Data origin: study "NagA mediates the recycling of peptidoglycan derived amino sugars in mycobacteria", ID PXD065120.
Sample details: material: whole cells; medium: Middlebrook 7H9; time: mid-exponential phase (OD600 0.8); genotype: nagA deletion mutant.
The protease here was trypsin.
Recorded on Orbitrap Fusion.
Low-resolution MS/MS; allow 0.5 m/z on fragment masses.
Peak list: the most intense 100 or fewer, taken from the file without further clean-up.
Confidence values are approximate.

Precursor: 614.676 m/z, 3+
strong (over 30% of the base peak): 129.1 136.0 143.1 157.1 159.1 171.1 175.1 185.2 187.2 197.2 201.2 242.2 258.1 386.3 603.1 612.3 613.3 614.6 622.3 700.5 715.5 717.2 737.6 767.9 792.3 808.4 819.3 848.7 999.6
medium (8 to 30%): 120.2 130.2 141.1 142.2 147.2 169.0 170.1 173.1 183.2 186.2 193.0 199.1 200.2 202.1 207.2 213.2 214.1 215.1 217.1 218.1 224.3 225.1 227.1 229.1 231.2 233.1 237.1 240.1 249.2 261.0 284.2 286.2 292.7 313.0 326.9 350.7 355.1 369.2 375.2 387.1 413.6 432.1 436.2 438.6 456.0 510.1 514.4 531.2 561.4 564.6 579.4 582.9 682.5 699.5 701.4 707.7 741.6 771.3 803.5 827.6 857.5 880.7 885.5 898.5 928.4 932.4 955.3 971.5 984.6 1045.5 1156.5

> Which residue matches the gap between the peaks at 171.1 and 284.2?
A difference of 113.1 is observed; it matches leucine or isoleucine (L/I), residue mass 113.1.

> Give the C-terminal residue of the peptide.
Lysine, written K.

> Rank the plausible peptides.
VAIQLLFESSRPDPAAK
Assignment confidence: 0.99

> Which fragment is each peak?
120.2 [Imm-F], 129.1 [y(1)-H2O], 143.1 [a(2)], 147.2 [y(1)], 171.1 [b(2)], 218.1 [y(2)], 284.2 [b(3)], 386.3 [y(4)], 387.1 [y(4) isotope], 603.1 [y(11)++], 848.7 [b(16)++], 928.4 [y(9)]